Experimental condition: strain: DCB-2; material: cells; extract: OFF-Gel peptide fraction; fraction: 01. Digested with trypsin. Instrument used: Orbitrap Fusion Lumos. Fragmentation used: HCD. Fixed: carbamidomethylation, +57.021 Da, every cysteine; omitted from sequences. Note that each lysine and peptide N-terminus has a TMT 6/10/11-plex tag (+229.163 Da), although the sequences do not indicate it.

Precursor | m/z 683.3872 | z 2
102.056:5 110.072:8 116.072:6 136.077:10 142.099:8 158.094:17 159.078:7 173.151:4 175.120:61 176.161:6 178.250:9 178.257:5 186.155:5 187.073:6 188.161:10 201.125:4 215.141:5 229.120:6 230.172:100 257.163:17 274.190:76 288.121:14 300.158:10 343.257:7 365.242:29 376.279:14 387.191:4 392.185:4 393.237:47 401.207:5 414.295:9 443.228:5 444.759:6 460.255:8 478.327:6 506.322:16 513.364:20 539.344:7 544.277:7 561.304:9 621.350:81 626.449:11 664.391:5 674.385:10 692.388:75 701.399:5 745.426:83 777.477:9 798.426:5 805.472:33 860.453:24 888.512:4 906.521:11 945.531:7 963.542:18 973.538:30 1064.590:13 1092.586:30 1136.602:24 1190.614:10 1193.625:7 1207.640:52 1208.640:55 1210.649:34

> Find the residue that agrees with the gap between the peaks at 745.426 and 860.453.
A residue mass of 115.027, that of aspartate (D), matches the observed gap of 115.027.

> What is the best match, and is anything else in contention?
YIDAITGEVR (almost certain, 99%)

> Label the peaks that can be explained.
{"y1": 175.120, "y2": 274.190, "y4": 460.255, "y5": 561.304, "y6": 674.385, "y7": 745.426, "y8": 860.453, "y9": 973.538, "b1": 393.237, "b2": 506.322, "b3": 621.350, "b4": 692.388, "b5": 805.472, "b6": 906.521, "b7": 963.542, "b8": 1092.586, "y1-NH3": 158.094, "y2-NH3": 257.163, "y4-NH3": 443.228, "y5-NH3": 544.277, "b6-H2O": 888.512, "b7-H2O": 945.531, "a1": 365.242, "a2": 478.327, "a4": 664.391, "a5": 777.477, "a8": 1064.590, "int. TG": 159.078, "int. DA": 187.073, "int. ID-CO": 201.125, "int. IT": 215.141, "int. ID": 229.120, "int. TGE": 288.121, "int. IDA": 300.158, "int. TGEV": 387.191, "int. DAIT": 401.207, "imm(E)": 102.056, "imm(Y)": 136.077, "intact tag": 230.172}

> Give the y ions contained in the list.
y1, y2, y4, y5, y6, y7, y8 and y9.

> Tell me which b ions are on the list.
b1, b2, b3, b4, b5, b6, b7 and b8.

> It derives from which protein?
YcdC (Dhaf_1808, B8FQG2), residues 475 to 484.